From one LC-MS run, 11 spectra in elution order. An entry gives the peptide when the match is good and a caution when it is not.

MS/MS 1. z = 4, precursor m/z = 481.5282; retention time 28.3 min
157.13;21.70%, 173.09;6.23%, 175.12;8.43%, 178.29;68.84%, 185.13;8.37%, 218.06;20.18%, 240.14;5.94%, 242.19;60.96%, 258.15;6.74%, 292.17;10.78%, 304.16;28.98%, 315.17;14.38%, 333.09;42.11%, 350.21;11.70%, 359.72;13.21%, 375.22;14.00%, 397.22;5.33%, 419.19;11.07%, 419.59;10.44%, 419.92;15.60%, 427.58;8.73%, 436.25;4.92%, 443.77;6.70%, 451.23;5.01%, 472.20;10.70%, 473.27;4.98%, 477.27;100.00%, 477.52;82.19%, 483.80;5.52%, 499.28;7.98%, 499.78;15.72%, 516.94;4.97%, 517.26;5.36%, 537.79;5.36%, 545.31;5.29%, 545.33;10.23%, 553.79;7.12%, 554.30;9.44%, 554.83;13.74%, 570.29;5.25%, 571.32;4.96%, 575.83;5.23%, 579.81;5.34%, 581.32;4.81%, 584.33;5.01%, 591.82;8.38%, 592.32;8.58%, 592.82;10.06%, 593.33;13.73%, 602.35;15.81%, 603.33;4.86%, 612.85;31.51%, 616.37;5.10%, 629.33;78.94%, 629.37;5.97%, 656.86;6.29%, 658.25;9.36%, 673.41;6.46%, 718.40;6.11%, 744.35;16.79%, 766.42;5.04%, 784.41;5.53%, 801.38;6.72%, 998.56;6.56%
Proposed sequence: KHQKPVPALN[Ammonia-loss]QPGGIVEK
Match confidence: very low
Other contenders: KHQKPVPALNQ[Ammonia-loss]PGGIVEK - very low
Positional isomers that this scan does not fully resolve.
Precursor neutral mass: 1922.084 Da
Assigned peaks, assuming the first:
m/z 375.22: y(3)+
m/z 545.33: y(5)+
m/z 602.35: y(6)+
m/z 350.21: y(7)++
m/z 603.33: y(12)++
m/z 359.72: b(6)++
m/z 443.77: b(8)++
m/z 612.85: b(11)++
m/z 718.40: b(14)++
m/z 258.15: y(2)-H2O+
m/z 766.42: b(15)-NH3++
m/z 477.27: precursor-NH3++++
m/z 477.52: precursor-NH3++++ 13C

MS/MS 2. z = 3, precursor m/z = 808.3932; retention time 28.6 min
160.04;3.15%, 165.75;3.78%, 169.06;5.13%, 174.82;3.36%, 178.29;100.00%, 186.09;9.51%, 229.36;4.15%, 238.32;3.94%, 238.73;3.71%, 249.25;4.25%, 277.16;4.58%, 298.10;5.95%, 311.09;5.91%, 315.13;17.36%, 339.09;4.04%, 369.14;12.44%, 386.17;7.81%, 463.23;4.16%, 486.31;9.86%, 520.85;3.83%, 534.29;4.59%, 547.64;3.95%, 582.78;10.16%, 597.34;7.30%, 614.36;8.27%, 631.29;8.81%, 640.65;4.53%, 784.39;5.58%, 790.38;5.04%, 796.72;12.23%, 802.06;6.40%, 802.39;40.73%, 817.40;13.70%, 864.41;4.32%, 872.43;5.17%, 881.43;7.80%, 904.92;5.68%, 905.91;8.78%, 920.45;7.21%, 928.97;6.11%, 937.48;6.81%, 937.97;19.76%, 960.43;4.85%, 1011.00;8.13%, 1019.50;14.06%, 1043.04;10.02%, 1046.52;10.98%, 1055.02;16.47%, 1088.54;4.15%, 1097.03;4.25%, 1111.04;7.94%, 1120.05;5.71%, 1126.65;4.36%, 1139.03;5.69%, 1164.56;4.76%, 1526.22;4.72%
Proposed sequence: ANEAYLQGQLGNPKGEDQPNKK, carrying an aluminium ion in place of three protons (+23.958 Da) at an undetermined site
Match confidence: fairly high
Precursor neutral mass: 2422.158 Da
Assigned peaks:
m/z 486.31: y(4)+
m/z 614.36: y(5)+
m/z 1164.56: y(10)+
m/z 582.78: y(10)++
m/z 817.40: y(15)++
m/z 881.43: y(16)++
m/z 937.97: y(17)++
m/z 1019.50: y(18)++
m/z 1055.02: y(19)++
m/z 186.09: b(2)+
m/z 315.13: b(3)+
m/z 386.17: b(4)+
m/z 790.38: b(7)+
m/z 1088.54: b(10)+
m/z 1139.03: b(21)++
m/z 597.34: y(5)-NH3+
m/z 631.29: y(11)-NH3++
m/z 872.43: y(16)-H2O++
m/z 928.97: y(17)-H2O++
m/z 1011.00: y(18)-NH3++
m/z 1046.52: y(19)-NH3++
m/z 1111.04: y(20)-NH3++
m/z 169.06: b(2)-NH3+
m/z 298.10: b(3)-NH3+
m/z 369.14: b(4)-NH3+
m/z 960.43: b(18)-H2O++
m/z 802.39: precursor-H2O+++
m/z 277.16: internal-YL

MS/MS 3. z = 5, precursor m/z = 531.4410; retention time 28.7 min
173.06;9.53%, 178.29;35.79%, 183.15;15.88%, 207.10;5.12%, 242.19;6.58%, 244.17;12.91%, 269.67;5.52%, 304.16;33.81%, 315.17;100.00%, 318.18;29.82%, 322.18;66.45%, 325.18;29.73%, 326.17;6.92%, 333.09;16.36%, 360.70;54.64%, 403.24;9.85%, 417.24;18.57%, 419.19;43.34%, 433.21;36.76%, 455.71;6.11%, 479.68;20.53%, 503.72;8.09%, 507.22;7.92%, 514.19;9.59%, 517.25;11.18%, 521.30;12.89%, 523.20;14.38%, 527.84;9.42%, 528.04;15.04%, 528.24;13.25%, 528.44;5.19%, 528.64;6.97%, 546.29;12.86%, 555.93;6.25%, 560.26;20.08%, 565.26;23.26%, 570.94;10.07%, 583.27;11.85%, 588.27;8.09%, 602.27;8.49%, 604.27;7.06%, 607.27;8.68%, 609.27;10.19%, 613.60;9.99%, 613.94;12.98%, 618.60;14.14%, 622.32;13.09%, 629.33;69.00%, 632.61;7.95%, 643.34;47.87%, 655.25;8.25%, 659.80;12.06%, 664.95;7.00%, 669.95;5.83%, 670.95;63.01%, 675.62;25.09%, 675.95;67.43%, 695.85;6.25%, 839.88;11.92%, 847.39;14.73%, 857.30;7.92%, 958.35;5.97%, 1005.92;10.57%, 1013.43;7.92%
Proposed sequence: no reliable match
Precursor neutral mass: 2652.169 Da

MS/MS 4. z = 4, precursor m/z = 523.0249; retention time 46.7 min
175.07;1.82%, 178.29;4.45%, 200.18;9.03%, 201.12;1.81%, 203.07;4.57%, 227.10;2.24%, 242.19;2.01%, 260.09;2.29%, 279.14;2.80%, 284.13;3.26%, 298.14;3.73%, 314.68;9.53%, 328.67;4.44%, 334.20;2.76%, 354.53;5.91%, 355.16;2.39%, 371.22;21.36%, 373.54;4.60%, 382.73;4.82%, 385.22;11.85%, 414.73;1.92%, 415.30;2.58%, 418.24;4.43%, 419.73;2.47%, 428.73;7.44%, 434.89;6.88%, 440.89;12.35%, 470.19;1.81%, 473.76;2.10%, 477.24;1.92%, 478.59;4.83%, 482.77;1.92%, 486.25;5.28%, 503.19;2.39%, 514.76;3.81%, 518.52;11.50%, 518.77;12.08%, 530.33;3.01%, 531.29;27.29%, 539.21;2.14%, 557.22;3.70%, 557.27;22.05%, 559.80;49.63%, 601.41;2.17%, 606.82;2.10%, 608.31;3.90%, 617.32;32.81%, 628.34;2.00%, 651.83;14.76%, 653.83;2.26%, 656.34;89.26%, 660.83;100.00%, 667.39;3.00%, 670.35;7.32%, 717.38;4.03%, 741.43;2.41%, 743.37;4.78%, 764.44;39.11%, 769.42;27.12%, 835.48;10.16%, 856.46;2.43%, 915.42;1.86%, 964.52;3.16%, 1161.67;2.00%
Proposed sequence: VERGDVISDGPEAPHDILR[Methyl]
Match confidence: low
Other contenders: VERGDVISDGPEAPHD[Methyl]ILR - very low
Positional isomers that this scan does not fully resolve.
Precursor neutral mass: 2088.070 Da
Assigned peaks, assuming the first:
m/z 415.30: y(3)+
m/z 530.33: y(4)+
m/z 667.39: y(5)+
m/z 334.20: y(5)++
m/z 764.44: y(6)+
m/z 382.73: y(6)++
m/z 835.48: y(7)+
m/z 418.24: y(7)++
m/z 964.52: y(8)+
m/z 482.77: y(8)++
m/z 531.29: y(9)++
m/z 354.53: y(9)+++
m/z 559.80: y(10)++
m/z 373.54: y(10)+++
m/z 617.32: y(11)++
m/z 660.83: y(12)++
m/z 440.89: y(12)+++
m/z 717.38: y(13)++
m/z 478.59: y(13)+++
m/z 557.27: b(5)+
m/z 279.14: b(5)++
m/z 656.34: b(6)+
m/z 328.67: b(6)++
m/z 769.42: b(7)+
m/z 856.46: b(8)+
m/z 428.73: b(8)++
m/z 486.25: b(9)++
m/z 514.76: b(10)++
m/z 473.76: y(8)-H2O++
m/z 608.31: y(11)-H2O++
m/z 651.83: y(12)-H2O++
m/z 419.73: b(8)-H2O++
m/z 477.24: b(9)-H2O++
m/z 201.12: a(2)+
m/z 628.34: a(6)+
m/z 741.43: a(7)+
m/z 518.52: precursor-H2O++++
m/z 518.77: precursor-NH3++++
m/z 175.07: internal-SD-CO
m/z 203.07: internal-SD
m/z 227.10: internal-PE
m/z 260.09: internal-SDG
m/z 284.13: internal-GPE
m/z 298.14: internal-PEA
m/z 355.16: internal-GPEA

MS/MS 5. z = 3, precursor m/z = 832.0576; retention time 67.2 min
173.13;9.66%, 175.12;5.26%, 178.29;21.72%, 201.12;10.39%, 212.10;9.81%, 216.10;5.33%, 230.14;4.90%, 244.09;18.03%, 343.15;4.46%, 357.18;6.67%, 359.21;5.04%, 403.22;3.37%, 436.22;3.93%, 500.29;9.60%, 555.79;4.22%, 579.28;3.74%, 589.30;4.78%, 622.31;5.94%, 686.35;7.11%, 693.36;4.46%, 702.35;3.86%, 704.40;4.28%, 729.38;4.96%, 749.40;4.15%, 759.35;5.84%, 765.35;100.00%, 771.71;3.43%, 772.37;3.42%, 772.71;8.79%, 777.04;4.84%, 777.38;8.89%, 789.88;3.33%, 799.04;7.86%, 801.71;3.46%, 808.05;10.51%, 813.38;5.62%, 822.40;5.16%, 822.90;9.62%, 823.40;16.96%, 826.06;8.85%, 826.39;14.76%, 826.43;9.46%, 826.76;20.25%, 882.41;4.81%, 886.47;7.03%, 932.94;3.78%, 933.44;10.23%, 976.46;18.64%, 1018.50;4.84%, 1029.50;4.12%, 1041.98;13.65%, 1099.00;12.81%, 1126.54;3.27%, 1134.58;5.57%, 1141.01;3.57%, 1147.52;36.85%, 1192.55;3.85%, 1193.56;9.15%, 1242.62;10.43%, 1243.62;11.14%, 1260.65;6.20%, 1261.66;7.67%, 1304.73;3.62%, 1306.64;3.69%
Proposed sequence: VTPNMSTWRPC[Carbamidomethyl]DQVESAVAW[Dioxidation]K
Match confidence: low
Precursor neutral mass: 2493.151 Da
Assigned peaks:
m/z 436.22: y(3)+
m/z 693.36: y(6)+
m/z 822.40: y(7)+
m/z 882.41: y(14)++
m/z 932.94: y(15)++
m/z 976.46: y(16)++
m/z 1041.98: y(17)++
m/z 1099.00: y(18)++
m/z 1147.52: y(19)++
m/z 765.35: y(19)+++
m/z 799.04: y(20)+++
m/z 201.12: b(2)+
m/z 589.30: y(5)-NH3+
m/z 173.13: a(2)+
m/z 826.06: precursor-H2O+++
m/z 826.39: precursor-NH3+++
m/z 343.15: internal-PNM
m/z 357.18: internal-QVE

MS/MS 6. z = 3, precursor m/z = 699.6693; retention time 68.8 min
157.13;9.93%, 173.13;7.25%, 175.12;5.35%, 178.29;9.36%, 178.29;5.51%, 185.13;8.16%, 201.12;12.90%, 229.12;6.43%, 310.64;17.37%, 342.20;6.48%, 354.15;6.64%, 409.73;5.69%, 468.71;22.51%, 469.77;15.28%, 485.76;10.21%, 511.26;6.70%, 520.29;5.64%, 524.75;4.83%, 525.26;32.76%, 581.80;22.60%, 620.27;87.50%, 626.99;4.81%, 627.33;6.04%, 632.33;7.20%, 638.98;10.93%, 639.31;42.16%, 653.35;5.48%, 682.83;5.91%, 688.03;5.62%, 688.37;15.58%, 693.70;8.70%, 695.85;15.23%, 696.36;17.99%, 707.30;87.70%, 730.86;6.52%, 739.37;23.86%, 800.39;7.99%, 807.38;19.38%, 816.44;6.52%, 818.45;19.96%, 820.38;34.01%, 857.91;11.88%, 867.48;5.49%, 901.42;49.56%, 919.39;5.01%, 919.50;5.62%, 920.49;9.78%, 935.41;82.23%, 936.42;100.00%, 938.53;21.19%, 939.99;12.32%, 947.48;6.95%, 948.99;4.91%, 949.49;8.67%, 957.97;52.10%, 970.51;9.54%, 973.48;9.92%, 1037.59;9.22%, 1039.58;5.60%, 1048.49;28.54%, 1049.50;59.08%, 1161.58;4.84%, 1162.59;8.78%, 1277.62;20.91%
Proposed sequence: NHLNGN[Deamidated]GVEIIDISPMGC[Carbamidomethyl]R
Match confidence: low
Other contenders: NHLN[Deamidated]GNGVEIIDISPMGC[Carbamidomethyl]R - low; N[Deamidated]HLNGNGVEIIDISPMGC[Carbamidomethyl]R - very low
Positional isomers that this scan does not fully resolve.
Precursor neutral mass: 2095.986 Da
Assigned peaks, assuming the first:
m/z 175.12: y(1)+
m/z 620.27: y(5)+
m/z 310.64: y(5)++
m/z 707.30: y(6)+
m/z 354.15: y(6)++
m/z 820.38: y(7)+
m/z 935.41: y(8)+
m/z 1048.49: y(9)+
m/z 524.75: y(9)++
m/z 1161.58: y(10)+
m/z 807.38: b(8)+
m/z 936.42: b(9)+
m/z 468.71: b(9)++
m/z 1049.50: b(10)+
m/z 525.26: b(10)++
m/z 1162.59: b(11)+
m/z 581.80: b(11)++
m/z 1277.62: b(12)+
m/z 639.31: b(12)++
m/z 695.85: b(13)++
m/z 739.37: b(14)++
m/z 857.91: y(16)-H2O++
m/z 919.39: b(9)-NH3+
m/z 173.13: internal-IS-CO
m/z 201.12: internal-IS
m/z 229.12: internal-VE
m/z 342.20: internal-VEI
m/z 696.36: b(13)++ 13C

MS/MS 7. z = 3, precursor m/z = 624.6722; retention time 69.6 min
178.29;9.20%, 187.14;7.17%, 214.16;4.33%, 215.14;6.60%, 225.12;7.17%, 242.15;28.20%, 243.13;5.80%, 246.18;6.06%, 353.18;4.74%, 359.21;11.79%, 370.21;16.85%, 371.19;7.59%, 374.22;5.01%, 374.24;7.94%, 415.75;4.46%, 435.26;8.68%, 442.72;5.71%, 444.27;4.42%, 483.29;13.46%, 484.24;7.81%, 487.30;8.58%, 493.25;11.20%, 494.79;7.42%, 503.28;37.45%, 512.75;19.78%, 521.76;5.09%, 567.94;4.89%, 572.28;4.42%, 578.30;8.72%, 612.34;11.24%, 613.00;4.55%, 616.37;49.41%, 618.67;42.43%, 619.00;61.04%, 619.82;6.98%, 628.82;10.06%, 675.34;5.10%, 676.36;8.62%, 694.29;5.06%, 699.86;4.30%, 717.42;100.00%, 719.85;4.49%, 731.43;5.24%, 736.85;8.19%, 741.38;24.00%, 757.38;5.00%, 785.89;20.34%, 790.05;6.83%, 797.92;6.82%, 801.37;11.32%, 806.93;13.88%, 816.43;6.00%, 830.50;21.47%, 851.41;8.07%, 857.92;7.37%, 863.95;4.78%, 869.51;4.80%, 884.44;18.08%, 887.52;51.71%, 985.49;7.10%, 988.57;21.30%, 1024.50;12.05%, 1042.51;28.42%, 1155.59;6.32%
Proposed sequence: LQQIEEE[Methyl]TGLTIEQVK
Match confidence: fairly high
Calculated monoisotopic mass: 1870.9888 Da
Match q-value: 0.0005
Precursor neutral mass: 1870.995 Da
Assigned peaks:
m/z 246.18: y(2)+
m/z 374.24: y(3)+
m/z 503.28: y(4)+
m/z 616.37: y(5)+
m/z 717.42: y(6)+
m/z 359.21: y(6)++
m/z 830.50: y(7)+
m/z 415.75: y(7)++
m/z 887.52: y(8)+
m/z 444.27: y(8)++
m/z 988.57: y(9)+
m/z 494.79: y(9)++
m/z 242.15: b(2)+
m/z 370.21: b(3)+
m/z 483.29: b(4)+
m/z 612.34: b(5)+
m/z 741.38: b(6)+
m/z 884.44: b(7)+
m/z 985.49: b(8)+
m/z 1042.51: b(9)+
m/z 1155.59: b(10)+
m/z 869.51: y(8)-H2O+
m/z 435.26: y(8)-H2O++
m/z 806.93: y(14)-H2O++
m/z 225.12: b(2)-NH3+
m/z 353.18: b(3)-NH3+
m/z 1024.50: b(9)-H2O+
m/z 214.16: a(2)+
m/z 618.67: precursor-H2O+++
m/z 619.00: precursor-NH3+++
m/z 187.14: internal-LT-CO
m/z 215.14: internal-LT
m/z 243.13: internal-IE
m/z 371.19: internal-QIE

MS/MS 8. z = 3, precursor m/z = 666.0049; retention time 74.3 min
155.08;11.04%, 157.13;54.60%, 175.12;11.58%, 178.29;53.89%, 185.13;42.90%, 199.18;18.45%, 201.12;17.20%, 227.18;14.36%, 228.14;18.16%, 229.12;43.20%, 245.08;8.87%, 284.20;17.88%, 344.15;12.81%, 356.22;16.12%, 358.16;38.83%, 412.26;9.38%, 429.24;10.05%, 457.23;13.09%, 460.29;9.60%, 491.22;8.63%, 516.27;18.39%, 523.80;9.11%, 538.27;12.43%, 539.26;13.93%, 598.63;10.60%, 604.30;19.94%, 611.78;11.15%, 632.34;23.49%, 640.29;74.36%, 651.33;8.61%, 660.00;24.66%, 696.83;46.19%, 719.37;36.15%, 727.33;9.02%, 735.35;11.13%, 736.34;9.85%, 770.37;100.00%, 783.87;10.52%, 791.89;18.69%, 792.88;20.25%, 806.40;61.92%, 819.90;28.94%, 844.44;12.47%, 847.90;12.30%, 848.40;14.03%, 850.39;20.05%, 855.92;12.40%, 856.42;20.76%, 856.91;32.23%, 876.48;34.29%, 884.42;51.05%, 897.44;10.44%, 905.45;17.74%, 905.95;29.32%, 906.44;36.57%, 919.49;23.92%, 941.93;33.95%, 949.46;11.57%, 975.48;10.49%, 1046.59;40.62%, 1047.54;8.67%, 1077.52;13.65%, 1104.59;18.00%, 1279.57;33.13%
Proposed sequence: AIVQLEDGVQISSGDTLAR plus an aluminium ion in place of three protons (+23.958 Da), site not determined
Match confidence: fairly high
Precursor neutral mass: 1994.993 Da
Assigned peaks:
m/z 175.12: y(1)+
m/z 460.29: y(4)+
m/z 632.34: y(6)+
m/z 719.37: y(7)+
m/z 806.40: y(8)+
m/z 919.49: y(9)+
m/z 1047.54: y(10)+
m/z 736.34: y(14)++
m/z 792.88: y(15)++
m/z 856.91: y(16)++
m/z 906.44: y(17)++
m/z 185.13: b(2)+
m/z 284.20: b(3)+
m/z 412.26: b(4)+
m/z 850.39: b(8)+
m/z 949.46: b(9)+
m/z 1077.52: b(10)+
m/z 727.33: y(14)-H2O++
m/z 783.87: y(15)-H2O++
m/z 847.90: y(16)-H2O++
m/z 897.44: y(17)-H2O++
m/z 157.13: a(2)+
m/z 660.00: precursor-H2O+++
m/z 848.40: y(16)-H2O++ 13C

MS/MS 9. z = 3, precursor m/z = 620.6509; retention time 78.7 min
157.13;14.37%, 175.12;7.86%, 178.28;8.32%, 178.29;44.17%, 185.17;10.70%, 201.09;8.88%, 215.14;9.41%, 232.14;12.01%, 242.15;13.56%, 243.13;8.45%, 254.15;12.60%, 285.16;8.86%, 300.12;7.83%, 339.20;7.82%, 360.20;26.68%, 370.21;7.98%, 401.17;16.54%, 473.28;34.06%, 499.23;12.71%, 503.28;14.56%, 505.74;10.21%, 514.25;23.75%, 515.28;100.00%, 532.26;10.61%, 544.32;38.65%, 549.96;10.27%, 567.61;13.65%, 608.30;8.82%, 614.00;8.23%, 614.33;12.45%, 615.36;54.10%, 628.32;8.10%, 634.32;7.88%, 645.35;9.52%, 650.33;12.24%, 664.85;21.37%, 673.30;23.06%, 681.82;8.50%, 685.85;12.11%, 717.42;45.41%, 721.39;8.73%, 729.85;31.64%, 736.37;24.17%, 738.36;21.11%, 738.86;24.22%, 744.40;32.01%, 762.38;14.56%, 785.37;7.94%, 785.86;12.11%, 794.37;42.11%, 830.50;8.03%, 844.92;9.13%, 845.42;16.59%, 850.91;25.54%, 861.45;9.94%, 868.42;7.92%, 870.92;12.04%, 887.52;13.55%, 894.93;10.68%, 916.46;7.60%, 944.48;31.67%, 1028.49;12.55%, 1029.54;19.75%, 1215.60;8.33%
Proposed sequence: DTTTIIDGVGE[Methyl]EAAIQGR
Match confidence: fairly high
Calculated monoisotopic mass: 1858.9272 Da
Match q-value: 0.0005
Precursor neutral mass: 1858.931 Da
Assigned peaks:
m/z 175.12: y(1)+
m/z 232.14: y(2)+
m/z 360.20: y(3)+
m/z 473.28: y(4)+
m/z 544.32: y(5)+
m/z 615.36: y(6)+
m/z 744.40: y(7)+
m/z 944.48: y(9)+
m/z 1215.60: y(12)+
m/z 608.30: y(12)++
m/z 664.85: y(13)++
m/z 721.39: y(14)++
m/z 532.26: b(5)+
m/z 645.35: b(6)+
m/z 916.46: b(9)+
m/z 300.12: b(3)-H2O+
m/z 401.17: b(4)-H2O+
m/z 514.25: b(5)-H2O+
m/z 370.21: internal-AIQG

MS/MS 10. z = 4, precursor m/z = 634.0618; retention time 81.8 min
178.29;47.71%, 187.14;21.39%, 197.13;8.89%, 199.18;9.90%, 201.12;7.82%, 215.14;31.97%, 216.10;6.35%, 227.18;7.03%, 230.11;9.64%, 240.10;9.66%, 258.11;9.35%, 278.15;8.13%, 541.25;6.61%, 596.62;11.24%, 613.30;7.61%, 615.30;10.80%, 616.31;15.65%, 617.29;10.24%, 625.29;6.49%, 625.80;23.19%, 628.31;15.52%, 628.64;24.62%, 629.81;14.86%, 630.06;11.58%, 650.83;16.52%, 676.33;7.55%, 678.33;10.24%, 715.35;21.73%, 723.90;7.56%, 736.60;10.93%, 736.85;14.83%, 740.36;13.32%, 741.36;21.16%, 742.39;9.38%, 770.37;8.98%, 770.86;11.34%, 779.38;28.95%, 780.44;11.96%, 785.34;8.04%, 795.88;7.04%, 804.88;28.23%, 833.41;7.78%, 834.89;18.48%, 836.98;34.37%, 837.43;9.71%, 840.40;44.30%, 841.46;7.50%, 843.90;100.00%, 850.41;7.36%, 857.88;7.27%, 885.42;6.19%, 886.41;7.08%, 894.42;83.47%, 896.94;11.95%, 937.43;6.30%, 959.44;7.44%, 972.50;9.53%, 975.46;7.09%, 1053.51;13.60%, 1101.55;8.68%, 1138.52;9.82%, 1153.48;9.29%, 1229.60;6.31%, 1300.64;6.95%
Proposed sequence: QNQLEQLAEQYDELKHE[Methyl]FEK
Match confidence: very low
Other contenders: QNQLEQLAEQYDE[Methyl]LKHEFEK - very low; QNQLEQLAEQYDELKHEFE[Methyl]K - very low
Positional isomers that this scan does not fully resolve.
Precursor neutral mass: 2532.218 Da
Assigned peaks, assuming the first:
m/z 676.33: y(10)++
m/z 740.36: y(11)++
m/z 804.88: y(12)++
m/z 840.40: y(13)++
m/z 896.94: y(14)++
m/z 613.30: b(5)+
m/z 741.36: b(6)+
m/z 795.88: y(12)-H2O++
m/z 629.81: precursor-NH3++++
m/z 630.06: precursor-NH3++++ 13C

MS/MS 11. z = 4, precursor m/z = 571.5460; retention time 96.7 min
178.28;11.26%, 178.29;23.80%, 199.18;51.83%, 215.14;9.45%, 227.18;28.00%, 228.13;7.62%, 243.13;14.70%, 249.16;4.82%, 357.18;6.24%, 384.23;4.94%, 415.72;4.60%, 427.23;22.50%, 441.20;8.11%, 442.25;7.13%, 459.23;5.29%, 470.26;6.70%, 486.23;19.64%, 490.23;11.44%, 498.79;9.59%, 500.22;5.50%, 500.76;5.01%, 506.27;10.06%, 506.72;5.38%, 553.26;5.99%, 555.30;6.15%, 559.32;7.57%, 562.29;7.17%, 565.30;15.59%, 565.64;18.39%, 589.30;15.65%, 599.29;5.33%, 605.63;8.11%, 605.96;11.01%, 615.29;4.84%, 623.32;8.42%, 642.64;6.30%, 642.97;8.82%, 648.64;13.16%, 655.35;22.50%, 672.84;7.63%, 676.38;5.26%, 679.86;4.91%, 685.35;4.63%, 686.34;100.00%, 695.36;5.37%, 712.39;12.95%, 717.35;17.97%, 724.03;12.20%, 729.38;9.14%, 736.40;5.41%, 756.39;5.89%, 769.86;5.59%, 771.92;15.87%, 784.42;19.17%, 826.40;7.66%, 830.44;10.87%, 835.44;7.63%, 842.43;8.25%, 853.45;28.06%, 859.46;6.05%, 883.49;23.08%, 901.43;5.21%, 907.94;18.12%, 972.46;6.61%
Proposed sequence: LLLEYLEEKYEE[Methyl]HLYER
Match confidence: very low
Other contenders: LLLEYLEEKYEEHLYE[Methyl]R - very low; LLLEYLE[Methyl]EKYEEHLYER - very low; LLLEYLEEKYE[Methyl]EHLYER - very low
Positional isomers that this scan does not fully resolve.
Precursor neutral mass: 2282.155 Da
Assigned peaks, assuming the first:
m/z 769.86: y(11)++
m/z 826.40: y(12)++
m/z 907.94: y(13)++
m/z 605.63: y(13)+++
m/z 972.46: y(14)++
m/z 648.64: y(14)+++
m/z 686.34: y(15)+++
m/z 724.03: y(16)+++
m/z 227.18: b(2)+
m/z 486.23: y(7)-H2O++
m/z 199.18: a(2)+
m/z 605.96: y(13)+++ 13C

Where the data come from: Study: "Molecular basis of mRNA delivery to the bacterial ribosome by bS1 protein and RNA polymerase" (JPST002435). The sample was taken from Escherichia coli. The study examines how the 30S ribosomal subunit is recruited to mRNAs by ribosomal protein bS1 and RNA polymerase, combining cryo-EM, single-molecule fluorescence and whole-cell cross-linking mass spectrometry. These runs are peptide size-exclusion fractions of one cross-linked E. coli sample enriched by RNA polymerase (RpoB) pull-down, each injected once or twice. Experimental condition: fraction: peptide SEC fraction 9. Digestion was done with trypsin. Peptides were fragmented with HCD and the spectra were recorded on Orbitrap Fusion Lumos.